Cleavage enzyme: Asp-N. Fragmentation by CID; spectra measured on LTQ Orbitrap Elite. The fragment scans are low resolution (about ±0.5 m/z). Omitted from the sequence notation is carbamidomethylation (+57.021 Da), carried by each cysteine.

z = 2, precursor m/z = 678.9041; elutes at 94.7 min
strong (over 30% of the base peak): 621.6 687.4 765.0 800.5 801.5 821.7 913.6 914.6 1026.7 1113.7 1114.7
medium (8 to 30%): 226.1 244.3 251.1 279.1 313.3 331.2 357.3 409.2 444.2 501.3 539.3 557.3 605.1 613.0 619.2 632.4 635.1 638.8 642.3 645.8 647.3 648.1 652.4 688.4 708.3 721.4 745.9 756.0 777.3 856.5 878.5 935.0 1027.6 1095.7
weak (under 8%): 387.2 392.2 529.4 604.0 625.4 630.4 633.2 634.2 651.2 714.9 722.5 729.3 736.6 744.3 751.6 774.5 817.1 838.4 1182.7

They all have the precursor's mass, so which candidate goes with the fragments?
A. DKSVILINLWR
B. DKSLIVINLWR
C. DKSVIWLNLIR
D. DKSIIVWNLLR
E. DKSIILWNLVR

Option: E; peptide: DKSIILWNLVR. For the b and y ions, the match counts are 7 for A, 11 for B, 8 for C, 11 for D and 15 for E.

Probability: 99%
Annotation:
* 387.2 = y3
* 501.3 = y4
* 687.4 = y5
* 800.5 = y6
* 913.6 = y7
* 1026.7 = y8
* 1113.7 = y9
* 621.6 = y10^2+
* 244.3 = b2
* 331.2 = b3
* 444.2 = b4
* 557.3 = b5
* 856.5 = b7
* 1182.7 = b10
* 1095.7 = y9-18
* 226.1 = b2-18
* 313.3 = b3-18
* 539.3 = b5-18
* 652.4 = b6-18
* 838.4 = b7-18
* 529.4 = a5
* 688.4 = y5 isotope
* 801.5 = y6 isotope
* 914.6 = y7 isotope
* 1027.6 = y8 isotope
* 1114.7 = y9 isotope